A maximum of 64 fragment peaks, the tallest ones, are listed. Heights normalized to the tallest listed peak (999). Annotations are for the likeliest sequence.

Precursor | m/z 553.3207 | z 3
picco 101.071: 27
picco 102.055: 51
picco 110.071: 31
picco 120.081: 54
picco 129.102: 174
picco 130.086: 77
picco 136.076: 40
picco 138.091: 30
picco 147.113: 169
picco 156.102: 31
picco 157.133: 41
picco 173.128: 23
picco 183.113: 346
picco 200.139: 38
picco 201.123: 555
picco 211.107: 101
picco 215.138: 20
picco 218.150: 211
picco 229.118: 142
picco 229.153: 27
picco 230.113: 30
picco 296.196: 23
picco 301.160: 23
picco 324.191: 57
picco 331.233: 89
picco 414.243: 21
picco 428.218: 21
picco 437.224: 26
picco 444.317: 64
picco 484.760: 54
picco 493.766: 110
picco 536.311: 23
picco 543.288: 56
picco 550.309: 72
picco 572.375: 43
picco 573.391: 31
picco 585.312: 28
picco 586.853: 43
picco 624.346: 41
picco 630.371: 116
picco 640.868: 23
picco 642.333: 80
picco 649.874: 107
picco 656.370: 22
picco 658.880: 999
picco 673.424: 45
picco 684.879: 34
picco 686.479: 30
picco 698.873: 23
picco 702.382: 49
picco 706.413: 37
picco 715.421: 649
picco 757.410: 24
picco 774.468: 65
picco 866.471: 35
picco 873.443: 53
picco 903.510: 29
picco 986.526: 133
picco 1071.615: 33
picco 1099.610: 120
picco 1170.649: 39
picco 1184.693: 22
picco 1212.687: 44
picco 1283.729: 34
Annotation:
| m/z | ion |
|---|---|
| 147.113 | y1 |
| 218.150 | y2 |
| 331.233 | y3 |
| 444.317 | y4 |
| 572.375 | y5 |
| 673.424 | y6 |
| 774.468 | y7 |
| 903.510 | y8 |
| 586.853 | y10++ |
| 630.371 | y11++ |
| 658.880 | y12++ |
| 715.421 | y13++ |
| 229.118 | b2 |
| 129.102 | y1-H2O |
| 130.086 | y1-NH3 |
| 200.139 | y2-H2O |
| 649.874 | y12-H2O++ |
| 706.413 | y13-H2O++ |
| 211.107 | b2-H2O |
| 324.191 | b3-H2O |
| 624.346 | b6-H2O |
| 866.471 | b8-H2O |
| 484.760 | b9-NH3++ |
| 102.055 | a1 |
| 201.123 | a2 |
| 230.113 | internal-TQ |
| 301.160 | internal-GSR |
| 414.243 | internal-IGSR |
| 101.071 | Imm-Q |
Likeliest peptide: EVIGSRLETTQLLAK
Confidence: very high
Molecular formula: C72H128N20O24
Mass error: -0.5 ppm
Cleavages seen: 12 of 14
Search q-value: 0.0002
Neutral mass: 1656.940 Da

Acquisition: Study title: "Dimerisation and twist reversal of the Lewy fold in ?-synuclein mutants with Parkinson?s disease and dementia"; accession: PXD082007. Sample origin: Homo sapiens. Recorded for this sample: material: brain; extract: sarkosyl-insoluble fraction; method: label-free LC-MS/MS, Q Exactive Plus. Proteolysis: trypsin. The spectra were recorded with HCD fragmentation.